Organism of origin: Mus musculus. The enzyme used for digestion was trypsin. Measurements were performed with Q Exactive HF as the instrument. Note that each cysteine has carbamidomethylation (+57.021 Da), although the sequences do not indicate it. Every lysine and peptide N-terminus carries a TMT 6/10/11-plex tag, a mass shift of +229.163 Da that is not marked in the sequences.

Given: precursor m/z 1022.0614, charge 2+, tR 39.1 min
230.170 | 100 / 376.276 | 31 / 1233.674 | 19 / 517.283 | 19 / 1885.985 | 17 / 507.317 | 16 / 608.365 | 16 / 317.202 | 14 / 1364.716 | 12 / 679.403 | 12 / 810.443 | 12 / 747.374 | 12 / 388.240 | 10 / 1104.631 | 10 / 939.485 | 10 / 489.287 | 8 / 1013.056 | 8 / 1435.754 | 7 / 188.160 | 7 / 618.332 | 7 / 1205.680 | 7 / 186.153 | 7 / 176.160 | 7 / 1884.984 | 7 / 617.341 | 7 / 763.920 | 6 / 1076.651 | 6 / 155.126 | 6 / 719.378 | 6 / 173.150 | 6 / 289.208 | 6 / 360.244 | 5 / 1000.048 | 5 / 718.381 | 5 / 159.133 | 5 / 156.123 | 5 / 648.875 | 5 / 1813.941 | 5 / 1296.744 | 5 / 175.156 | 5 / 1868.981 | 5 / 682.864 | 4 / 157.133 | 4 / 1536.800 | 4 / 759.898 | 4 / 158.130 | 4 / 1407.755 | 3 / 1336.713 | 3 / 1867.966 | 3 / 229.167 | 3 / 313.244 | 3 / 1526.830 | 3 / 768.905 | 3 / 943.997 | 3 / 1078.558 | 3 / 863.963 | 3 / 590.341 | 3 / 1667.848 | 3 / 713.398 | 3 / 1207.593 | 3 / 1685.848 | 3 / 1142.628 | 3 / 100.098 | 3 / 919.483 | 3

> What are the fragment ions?
tag ion = 230.170 | a1 = 289.208 | b1 = 317.202 | a2 = 360.244 | y1 = 376.276 | b2 = 388.240 | a3 = 489.287 | y2 = 507.317 | b3 = 517.283 | y3 = 608.365 | b7 2+ = 617.341 | b4 = 618.332 | y7 2+ = 648.875 | y4 = 679.403 | b8 2+ = 682.864 | y8 2+ = 713.398 | b9 2+ = 718.381 | a5 = 719.378 | b5 = 747.374 | b10-H2O 2+ = 759.898 | y9 2+ = 763.920 | b10 2+ = 768.905 | y5 = 810.443 | y11 2+ = 863.963 | y6 = 939.485 | prec-H2O 2+ = 1013.056 | b6 = 1104.631 | a7 = 1205.680 | b7 = 1233.674 | y7 = 1296.744 | a8 = 1336.713 | b8 = 1364.716 | a9 = 1407.755 | b9 = 1435.754 | y9 = 1526.830 | b10 = 1536.800 | b11 = 1667.848

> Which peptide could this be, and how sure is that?
#1 SAETEKEMATMK [near certain, 99%]

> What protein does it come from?
Myosin-2 (Myh2, G3UW82), residues 849 to 860 (not unique: other genes encoding it, 3).